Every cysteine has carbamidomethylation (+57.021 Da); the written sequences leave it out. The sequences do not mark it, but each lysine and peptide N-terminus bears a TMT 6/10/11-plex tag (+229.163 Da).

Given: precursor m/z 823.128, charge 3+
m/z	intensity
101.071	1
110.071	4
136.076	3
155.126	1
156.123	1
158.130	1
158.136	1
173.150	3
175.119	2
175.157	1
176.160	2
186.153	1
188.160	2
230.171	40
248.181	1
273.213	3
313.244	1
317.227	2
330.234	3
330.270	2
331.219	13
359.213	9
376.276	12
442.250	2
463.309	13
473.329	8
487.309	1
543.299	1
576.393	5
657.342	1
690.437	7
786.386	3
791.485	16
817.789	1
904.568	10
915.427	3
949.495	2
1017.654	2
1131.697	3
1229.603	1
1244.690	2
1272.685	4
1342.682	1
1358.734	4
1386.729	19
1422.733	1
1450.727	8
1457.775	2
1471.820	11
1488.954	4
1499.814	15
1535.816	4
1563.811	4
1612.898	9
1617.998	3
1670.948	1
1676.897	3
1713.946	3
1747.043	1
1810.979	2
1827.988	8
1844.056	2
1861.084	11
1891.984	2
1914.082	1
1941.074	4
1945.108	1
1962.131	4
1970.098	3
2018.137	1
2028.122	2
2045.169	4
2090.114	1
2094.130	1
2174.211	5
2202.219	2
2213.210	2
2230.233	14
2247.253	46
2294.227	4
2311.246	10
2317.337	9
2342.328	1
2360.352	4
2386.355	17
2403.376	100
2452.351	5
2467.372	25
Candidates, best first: {"EM[Oxidation]TNEEKNIITNLSK": "near certain"}
Modifications: oxidation on M2
Formula: C97[13C]12H186N23[15N]3O35S
Monoisotopic mass: 2466.3608 Da
Matched intensity: 48%
Cleavages seen: 14 of 14
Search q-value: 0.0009
Protein: DNA topoisomerase 1 (TOP1, P11387)
Location: 285-299
Protein's organism: Homo sapiens
Measured neutral mass: 2466.362 Da
Residues whose order the peaks leave open: none
Peak identities: 376.276 y(1), 463.309 y(2), 576.393 y(3), 690.437 y(4), 791.485 y(5), 904.568 y(6), 1017.654 y(7), 1131.697 y(8), 1488.954 y(9), 1617.998 y(10), 1747.043 y(11), 1861.084 y(12), 1962.131 y(13), 359.213 b(1), 1450.727 b(8), 1563.811 b(9), 1676.897 b(10), 1891.984 b(12), 1844.056 y(12)-NH3, 1945.108 y(13)-NH3, 2045.169 y(14)-CH4SO, 442.250 b(2)-CH4SO, 543.299 b(3)-CH4SO, 657.342 b(4)-CH4SO, 786.386 b(5)-CH4SO, 915.427 b(6)-CH4SO, 1272.685 b(7)-CH4SO, 1386.729 b(8)-CH4SO, 1499.814 b(9)-CH4SO, 1612.898 b(10)-CH4SO, 1713.946 b(11)-CH4SO, 1827.988 b(12)-CH4SO, 1941.074 b(13)-CH4SO, 331.219 a(1), 1422.733 a(8), 1535.816 a(9), 2467.372 precursor, 230.171 intact tag

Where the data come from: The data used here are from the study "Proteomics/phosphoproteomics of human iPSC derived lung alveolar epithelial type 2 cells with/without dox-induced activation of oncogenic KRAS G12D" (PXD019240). Derived from Homo sapiens. Experimental condition: strain: iPSC line with NKX2-1 GFP and SFTPC tdTomato reporters; material: iPSC-derived alveolar epithelial type 2 cells; genotype: doxycycline-inducible KRAS G12D in AAVS1; extract: whole proteome; tmt mix: doxycycline vs vehicle. Digestion enzyme: trypsin. Source instrument: Q Exactive HF-X. Multiply charged fragments may be listed at their singly charged m/z, since the data were charge-deconvoluted.